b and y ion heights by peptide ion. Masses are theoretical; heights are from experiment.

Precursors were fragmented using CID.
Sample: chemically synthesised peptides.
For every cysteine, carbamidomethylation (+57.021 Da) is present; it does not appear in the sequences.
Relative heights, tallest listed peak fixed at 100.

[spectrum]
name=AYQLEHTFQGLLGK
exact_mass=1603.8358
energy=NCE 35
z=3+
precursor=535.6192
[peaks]
(685.875, 100) [y(12)++]
(621.846, 43) [y(11)++]
(487.324, 11) [y(5)]
(565.304, 10) [y(10)++]
(235.108, 9) [b(2)]
(615.382, 7) [y(6)]
(767.407, 7) [y(13)++]
(363.166, 6) [b(3)]
(495.738, 6) [b(8)++]
(559.767, 6) [b(9)++]
(500.782, 5) [y(9)++]
(476.250, 3) [b(4)]
(644.820, 3) [b(11)++]
(317.218, 2) [y(3)]
(701.362, 2) [b(12)++]
(422.203, 1) [b(7)++]
(432.253, 1) [y(8)++]
(588.278, 1) [b(10)++]
(605.293, 1) [b(5)]

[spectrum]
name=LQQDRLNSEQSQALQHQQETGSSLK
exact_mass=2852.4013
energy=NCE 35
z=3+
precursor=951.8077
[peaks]
(1114.549, 100) [y(10)]
(1131.547, 73) [b(19)++]
(1002.996, 50) [b(17)++]
(1067.025, 46) [b(18)++]
(1354.155, 44) [b(24)++]
(592.330, 37) [y(6)]
(849.431, 35) [y(8)]
(977.490, 35) [y(9)]
(1242.607, 35) [y(11)]
(557.778, 33) [y(10)++]
(938.967, 31) [b(16)++]
(1084.538, 31) [b(9)]
(713.868, 29) [y(13)++]
(749.866, 29) [b(13)++]
(1185.094, 29) [y(21)++]
(1355.691, 29) [y(12)]
(868.464, 27) [b(7)]
(1212.597, 25) [b(10)]
(1427.687, 25) [b(12)]
(721.373, 23) [y(7)]
(821.413, 23) [y(15)++]
(1297.613, 23) [b(23)++]
(1498.724, 23) [b(13)]
(1739.867, 23) [b(15)]
(491.282, 19) [y(5)]
(1254.097, 19) [b(22)++]
(678.349, 17) [y(12)++]
(1426.729, 17) [y(13)]
(1611.808, 17) [b(14)]
(650.318, 15) [b(11)++]
(806.408, 15) [b(14)++]
(885.442, 12) [y(16)++]
(1210.581, 12) [b(21)++]
(641.337, 10) [b(5)]
(754.421, 10) [b(6)]
(993.480, 10) [y(18)++]
(1299.629, 10) [b(11)]
(1306.637, 10) [y(23)++]
(434.261, 8) [y(4)]
(606.802, 8) [b(10)++]
(347.229, 6) [y(3)]
(485.235, 6) [b(4)]
(777.897, 6) [y(14)++]
(870.437, 6) [b(15)++]
(621.807, 4) [y(11)++]
(955.496, 4) [b(8)]
(1050.501, 4) [y(19)++]
(1182.070, 4) [b(20)++]
(1370.666, 4) [y(24)++]
(1641.819, 4) [y(15)]
(1876.926, 4) [b(16)]
(377.714, 2) [b(6)++]
(425.219, 2) [y(8)++]
(478.251, 2) [b(8)++]

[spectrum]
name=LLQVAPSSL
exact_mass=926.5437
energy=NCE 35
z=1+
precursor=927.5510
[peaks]
(525.340, 100) [b(5)]
(403.219, 55) [y(4)]
(796.456, 38) [b(8)]
(474.256, 32) [y(5)]
(701.383, 12) [y(7)]
(709.424, 8) [b(7)]
(573.324, 7) [y(6)]
(355.234, 6) [b(3)]
(454.302, 5) [b(4)]
(622.392, 4) [b(6)]
(814.467, 2) [y(8)]

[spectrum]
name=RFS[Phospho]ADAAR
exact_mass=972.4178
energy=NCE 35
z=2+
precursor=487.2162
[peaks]
(317.193, 100) [y(3)]
(503.257, 43) [y(5)]
(657.239, 42) [b(5)]
(304.177, 31) [b(2)]
(670.256, 19) [y(6)]
(175.119, 14) [y(1)]
(799.313, 11) [b(7)]
(432.220, 9) [y(4)]
(409.166, 7) [y(7)++]
(728.276, 7) [b(6)]
(246.156, 6) [y(2)]
(471.175, 6) [b(3)]
(542.212, 3) [b(4)]
(817.324, 3) [y(7)]
(271.610, 2) [b(4)++]
(329.123, 2) [b(5)++]
(400.160, 2) [b(7)++]
(364.642, 1) [b(6)++]